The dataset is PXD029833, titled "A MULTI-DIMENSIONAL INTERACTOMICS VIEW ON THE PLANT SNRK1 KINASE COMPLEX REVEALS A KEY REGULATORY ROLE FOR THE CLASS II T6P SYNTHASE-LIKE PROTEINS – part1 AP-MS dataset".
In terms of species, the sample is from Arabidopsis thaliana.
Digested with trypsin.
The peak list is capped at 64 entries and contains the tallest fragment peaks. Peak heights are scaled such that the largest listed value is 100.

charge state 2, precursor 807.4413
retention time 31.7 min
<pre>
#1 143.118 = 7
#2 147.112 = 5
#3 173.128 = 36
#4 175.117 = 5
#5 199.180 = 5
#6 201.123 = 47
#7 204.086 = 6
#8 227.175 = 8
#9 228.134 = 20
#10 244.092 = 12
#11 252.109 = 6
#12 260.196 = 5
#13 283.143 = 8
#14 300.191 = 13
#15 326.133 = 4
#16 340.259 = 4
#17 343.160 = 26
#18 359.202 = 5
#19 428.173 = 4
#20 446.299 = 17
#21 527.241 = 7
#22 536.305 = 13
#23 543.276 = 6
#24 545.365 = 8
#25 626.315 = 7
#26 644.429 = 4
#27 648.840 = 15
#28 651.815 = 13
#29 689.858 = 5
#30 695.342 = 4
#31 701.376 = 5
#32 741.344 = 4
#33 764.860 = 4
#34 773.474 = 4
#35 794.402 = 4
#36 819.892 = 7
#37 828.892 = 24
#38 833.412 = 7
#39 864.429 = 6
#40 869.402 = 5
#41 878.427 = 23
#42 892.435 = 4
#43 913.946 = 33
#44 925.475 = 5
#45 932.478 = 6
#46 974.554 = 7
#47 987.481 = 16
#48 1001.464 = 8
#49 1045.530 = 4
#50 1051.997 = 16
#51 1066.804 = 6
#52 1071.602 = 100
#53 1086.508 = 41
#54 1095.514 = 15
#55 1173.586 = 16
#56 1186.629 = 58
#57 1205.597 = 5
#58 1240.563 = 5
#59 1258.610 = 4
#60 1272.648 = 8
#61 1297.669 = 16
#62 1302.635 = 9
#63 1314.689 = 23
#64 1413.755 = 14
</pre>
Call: SIVQDPSNEVVSVLK
Estimated probability: 99%
PTMs: none; Formula: C70H120N18O25; Calculated monoisotopic mass: 1612.8672 Da; Backbone bonds with an ion: 11 of 14; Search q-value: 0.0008; Measured neutral mass: 1612.868 Da; Order not shown by the fragments: S1-I2, S7-N8, S12-V13
Assignments: 147.112 [y1], 173.128 [a2], 201.123 [b2], 228.134 [internal VQ], 244.092 [internal QD], 260.196 [y2], 300.191 [b3], 343.160 [internal VQD], 428.173 [internal QDPS], 446.299 [y4], 536.305 [y10++], 543.276 [b5], 545.365 [y5], 626.315 [internal PSNEVV], 644.429 [y6], 648.840 [y12-H2O++], 773.474 [y7], 974.554 [y9], 1071.602 [y10], 1186.629 [y11], 1297.669 [y12-NH3], 1314.689 [y12], 1413.755 [y13]